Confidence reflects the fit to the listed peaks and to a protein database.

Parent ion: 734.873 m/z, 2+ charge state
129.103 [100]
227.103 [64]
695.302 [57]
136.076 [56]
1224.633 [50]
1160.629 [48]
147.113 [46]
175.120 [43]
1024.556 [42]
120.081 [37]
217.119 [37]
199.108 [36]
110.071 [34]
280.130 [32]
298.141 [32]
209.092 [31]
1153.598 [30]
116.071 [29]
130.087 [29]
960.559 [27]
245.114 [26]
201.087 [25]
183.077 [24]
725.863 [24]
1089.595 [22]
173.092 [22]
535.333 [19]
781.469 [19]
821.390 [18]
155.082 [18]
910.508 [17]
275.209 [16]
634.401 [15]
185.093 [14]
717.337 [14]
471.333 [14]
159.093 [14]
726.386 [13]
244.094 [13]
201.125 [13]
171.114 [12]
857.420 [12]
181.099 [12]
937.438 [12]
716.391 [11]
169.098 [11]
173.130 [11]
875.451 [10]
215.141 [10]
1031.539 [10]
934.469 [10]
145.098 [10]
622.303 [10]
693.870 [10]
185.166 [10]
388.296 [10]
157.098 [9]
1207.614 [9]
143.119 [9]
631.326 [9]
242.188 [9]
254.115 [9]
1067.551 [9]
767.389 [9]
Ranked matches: {"(ac)-TTAENEFVM(ox)LKK": "80%"}
Observed mass: 1467.731 Da
What each peak is: 116.071 a1 | 120.081 immonium F | 129.103 y1-H2O | 130.087 y1-NH3 | 147.113 y1 | 217.119 a2 | 227.103 b2-H2O | 245.114 b2 | 275.209 y2 | 298.141 b3-H2O | 388.296 y3 | 471.333 y4-CH4SO | 535.333 y4 | 634.401 y5 | 725.863 precursor-H2O++ | 781.469 y6 | 910.508 y7 | 960.559 y8-CH4SO | 1024.556 y8 | 1089.595 y9-CH4SO | 1153.598 y9 | 1207.614 y10-NH3 | 1224.633 y10

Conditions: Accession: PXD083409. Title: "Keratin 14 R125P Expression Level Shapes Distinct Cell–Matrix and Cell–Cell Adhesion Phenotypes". Sample organism: Homo sapiens. Experimental condition: material: integrin adhesion complexes from keratinocytes; time: 72 h culture; extract: DTBP-crosslinked integrin adhesion complex isolation, in-gel trypsin digestion. Peptides were produced with trypsin as the protease. MS instrument: Q Exactive HF.